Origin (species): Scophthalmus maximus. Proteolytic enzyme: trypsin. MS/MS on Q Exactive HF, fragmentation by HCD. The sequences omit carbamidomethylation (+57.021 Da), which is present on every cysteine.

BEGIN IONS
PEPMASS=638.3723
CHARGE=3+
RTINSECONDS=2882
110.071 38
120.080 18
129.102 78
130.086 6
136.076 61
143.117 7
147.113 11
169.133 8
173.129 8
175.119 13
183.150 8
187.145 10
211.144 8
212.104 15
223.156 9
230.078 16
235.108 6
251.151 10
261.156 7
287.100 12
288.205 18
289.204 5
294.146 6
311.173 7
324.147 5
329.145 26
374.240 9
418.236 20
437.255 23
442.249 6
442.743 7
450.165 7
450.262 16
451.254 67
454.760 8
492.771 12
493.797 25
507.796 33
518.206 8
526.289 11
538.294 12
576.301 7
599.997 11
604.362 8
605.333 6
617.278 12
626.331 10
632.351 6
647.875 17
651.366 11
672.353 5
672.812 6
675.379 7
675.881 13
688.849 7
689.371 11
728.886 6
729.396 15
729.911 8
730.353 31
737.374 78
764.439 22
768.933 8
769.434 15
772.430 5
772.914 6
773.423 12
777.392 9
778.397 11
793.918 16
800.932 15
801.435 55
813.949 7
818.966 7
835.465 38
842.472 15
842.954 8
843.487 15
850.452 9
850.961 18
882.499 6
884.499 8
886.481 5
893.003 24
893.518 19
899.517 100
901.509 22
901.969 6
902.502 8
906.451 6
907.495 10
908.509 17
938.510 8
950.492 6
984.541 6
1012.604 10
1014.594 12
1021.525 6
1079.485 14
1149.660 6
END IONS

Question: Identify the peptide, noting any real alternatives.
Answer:
* KTGGLGHIHIPLLSDLNK (confident)

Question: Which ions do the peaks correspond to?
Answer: H immonium = 110.07; y1-H2O = 129.10; y1-NH3 = 130.09; y1 = 147.11; y2 = 261.16; y3 = 374.24; b9-H2O²⁺ = 442.25; b9-NH3²⁺ = 442.74; y8²⁺ = 450.26; b9²⁺ = 451.25; b10²⁺ = 507.80; int PLLSD = 526.29; y5 = 576.30; b12-NH3²⁺ = 604.36; b7 = 651.37; y6-NH3 = 672.35; y6 = 689.37; b8 = 764.44; y16²⁺ = 842.47; y8-NH3 = 882.50; y17-NH3²⁺ = 884.50; y17²⁺ = 893.00; y8 = 899.52; b9 = 901.51; y9 = 1012.60; b10 = 1014.59; y10 = 1149.66
Probably mixed in: MRDDVIYADPSIYSLR (3+, m/z 638.65): y1 = 175.12; y2 = 288.21; b4 = 518.21; b6 = 730.35; y7 = 835.47; y8 = 950.49; y9 = 1021.53; b9 = 1079.49